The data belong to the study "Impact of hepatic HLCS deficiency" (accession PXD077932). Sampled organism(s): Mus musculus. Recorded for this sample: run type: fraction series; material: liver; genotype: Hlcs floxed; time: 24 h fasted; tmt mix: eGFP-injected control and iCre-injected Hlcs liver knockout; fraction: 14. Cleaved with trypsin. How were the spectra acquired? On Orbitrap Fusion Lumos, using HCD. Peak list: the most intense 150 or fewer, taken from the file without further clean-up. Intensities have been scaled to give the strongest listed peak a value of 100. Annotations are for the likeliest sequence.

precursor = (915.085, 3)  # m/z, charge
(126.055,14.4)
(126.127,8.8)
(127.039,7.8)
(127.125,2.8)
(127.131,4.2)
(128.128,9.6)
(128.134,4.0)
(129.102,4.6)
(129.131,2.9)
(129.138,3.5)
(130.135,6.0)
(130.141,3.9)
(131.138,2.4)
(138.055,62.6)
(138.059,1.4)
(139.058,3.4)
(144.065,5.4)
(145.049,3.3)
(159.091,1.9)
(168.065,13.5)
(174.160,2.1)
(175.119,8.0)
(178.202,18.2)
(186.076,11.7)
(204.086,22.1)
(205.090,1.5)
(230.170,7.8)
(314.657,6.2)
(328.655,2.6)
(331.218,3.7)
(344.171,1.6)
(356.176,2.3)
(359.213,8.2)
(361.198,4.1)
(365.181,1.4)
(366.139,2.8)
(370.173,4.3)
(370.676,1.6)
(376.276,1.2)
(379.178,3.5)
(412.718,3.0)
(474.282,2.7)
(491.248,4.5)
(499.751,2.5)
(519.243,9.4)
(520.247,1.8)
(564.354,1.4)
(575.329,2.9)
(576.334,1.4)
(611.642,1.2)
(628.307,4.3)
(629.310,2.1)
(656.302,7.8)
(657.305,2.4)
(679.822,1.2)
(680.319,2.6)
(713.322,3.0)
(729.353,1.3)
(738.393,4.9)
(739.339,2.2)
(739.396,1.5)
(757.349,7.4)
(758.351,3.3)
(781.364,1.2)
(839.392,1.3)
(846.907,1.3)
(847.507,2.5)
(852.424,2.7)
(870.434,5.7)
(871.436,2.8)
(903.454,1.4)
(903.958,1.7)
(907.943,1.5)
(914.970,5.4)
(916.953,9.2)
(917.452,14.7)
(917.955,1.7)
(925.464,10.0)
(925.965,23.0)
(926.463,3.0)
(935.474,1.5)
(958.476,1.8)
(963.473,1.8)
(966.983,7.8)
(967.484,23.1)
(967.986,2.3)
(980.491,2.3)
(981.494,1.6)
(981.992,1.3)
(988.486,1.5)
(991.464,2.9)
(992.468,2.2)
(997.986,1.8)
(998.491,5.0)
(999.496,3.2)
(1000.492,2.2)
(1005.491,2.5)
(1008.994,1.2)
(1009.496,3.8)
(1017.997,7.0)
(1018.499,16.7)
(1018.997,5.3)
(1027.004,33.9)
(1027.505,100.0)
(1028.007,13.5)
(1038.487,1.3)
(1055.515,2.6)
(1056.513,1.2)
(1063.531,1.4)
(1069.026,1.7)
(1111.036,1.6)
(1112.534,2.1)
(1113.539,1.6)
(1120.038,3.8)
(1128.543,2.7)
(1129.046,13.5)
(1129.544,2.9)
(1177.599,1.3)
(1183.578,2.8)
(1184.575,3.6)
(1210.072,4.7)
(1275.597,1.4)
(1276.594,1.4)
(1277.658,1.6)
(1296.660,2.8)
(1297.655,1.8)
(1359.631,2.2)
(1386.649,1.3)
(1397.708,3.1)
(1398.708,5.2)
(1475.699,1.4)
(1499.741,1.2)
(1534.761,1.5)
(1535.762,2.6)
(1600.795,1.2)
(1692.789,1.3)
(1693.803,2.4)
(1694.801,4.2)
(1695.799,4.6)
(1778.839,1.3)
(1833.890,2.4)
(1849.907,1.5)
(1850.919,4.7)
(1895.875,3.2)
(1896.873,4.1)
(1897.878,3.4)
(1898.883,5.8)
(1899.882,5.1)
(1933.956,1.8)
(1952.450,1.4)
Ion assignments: 175.119 = y1, 361.198 = y2, 474.282 = y3, 575.329 = y4, 738.393 = y5, 980.491 = y7, 359.213 = b1, 519.243 = b2, 656.302 = b3, 328.655 = b3^2, 757.349 = b4, 379.178 = b4^2, 870.434 = b5, 998.491 = b6, 499.751 = b6^2, 1112.534 = b7, 1275.597 = b8, 344.171 = y2-NH3, 963.473 = y7-NH3, 1177.599 = y9-NH3, 739.339 = b4-H2O, 370.173 = b4-H2O^2, 1359.631 = b9-NH3, 680.319 = b9-NH3^2, 331.218 = a1, 491.248 = a2, 628.307 = a3, 729.353 = a4, 138.055 = HexNAc fragment oxonium, 144.065 = HexNAc fragment oxonium, 168.065 = HexNAc-2H2O oxonium, 186.076 = HexNAc-H2O oxonium, 204.086 = HexNAc oxonium, 366.139 = HexHexNAc oxonium, 925.464 = Y0^2, 1027.004 = Y1^2, 1128.543 = Y2^2, 1849.907 = Y0, 159.091 = immonium W, 230.170 = cleaved tag, 126.127 = reporter ion, 127.125 = reporter ion, 127.131 = reporter ion, 128.128 = reporter ion, 128.134 = reporter ion, 129.131 = reporter ion, 129.138 = reporter ion, 130.135 = reporter ion, 130.141 = reporter ion, 131.138 = reporter ion, 139.058 = HexNAc fragment oxonium M+1, 205.090 = HexNAc oxonium M+1, 370.676 = b4-H2O^2 M+1, 520.247 = b2 M+1, 576.334 = y4 M+1, 629.310 = a3 M+1, 657.305 = b3 M+1, 739.396 = y5 M+1, 758.351 = b4 M+1, 871.436 = b5 M+1, 925.965 = Y0^2 M+1, 926.463 = Y0^2 M+2, 981.494 = y7 M+1, 999.496 = b6 M+1, 1000.492 = b6 M+2, 1027.505 = Y1^2 M+1, 1028.007 = Y1^2 M+2, 1113.539 = b7 M+1, 1129.046 = Y2^2 M+1, 1129.544 = Y2^2 M+2, 1276.594 = b8 M+1, 1850.919 = Y0 M+1
Peptide call: [TMT6plex]-EC[Carbamidomethyl]HTIQN[Glycan:HexNAc2Hex3]YTLWR picked at isotope +1 [0.90]
Cleavages seen: 11 of 11
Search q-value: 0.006
Protein's organism: Mus musculus
Precursor neutral mass: 2742.233 Da (M+1 peak)